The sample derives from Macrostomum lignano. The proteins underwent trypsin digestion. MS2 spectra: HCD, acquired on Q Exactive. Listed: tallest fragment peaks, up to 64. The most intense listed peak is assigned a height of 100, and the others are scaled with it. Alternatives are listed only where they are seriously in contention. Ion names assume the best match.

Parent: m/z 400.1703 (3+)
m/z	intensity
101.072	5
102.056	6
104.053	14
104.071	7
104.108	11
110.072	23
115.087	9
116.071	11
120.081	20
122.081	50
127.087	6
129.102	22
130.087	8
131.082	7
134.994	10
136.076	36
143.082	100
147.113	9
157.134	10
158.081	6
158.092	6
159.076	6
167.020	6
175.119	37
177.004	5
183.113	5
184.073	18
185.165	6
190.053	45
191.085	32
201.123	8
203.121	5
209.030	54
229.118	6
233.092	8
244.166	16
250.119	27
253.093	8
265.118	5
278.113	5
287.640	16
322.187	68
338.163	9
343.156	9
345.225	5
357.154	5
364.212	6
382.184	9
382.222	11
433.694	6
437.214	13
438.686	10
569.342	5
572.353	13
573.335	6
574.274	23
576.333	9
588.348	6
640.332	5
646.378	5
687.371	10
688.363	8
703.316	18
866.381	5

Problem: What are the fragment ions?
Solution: 175.119: y(1) | 322.187: y(2) | 437.214: y(3) | 574.274: y(4) | 287.640: y(4)++ | 703.316: y(5) | 866.381: y(6) | 433.694: y(6)++ | 158.092: y(1)-NH3 | 343.156: y(5)-H2O++ | 191.085: a(2) | 102.056: immonium E | 104.053: immonium M | 110.072: immonium H | 120.081: immonium F | 136.076: immonium Y

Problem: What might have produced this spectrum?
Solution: SMNYEHDFR
How sure: secure, 99%

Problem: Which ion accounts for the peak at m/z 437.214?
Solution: m/z 437.214 corresponds to y(3), i.e. the last 3 residues (DFR), charge 1+.

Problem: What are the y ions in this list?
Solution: y1, y2, y3, y4, y5 and y6.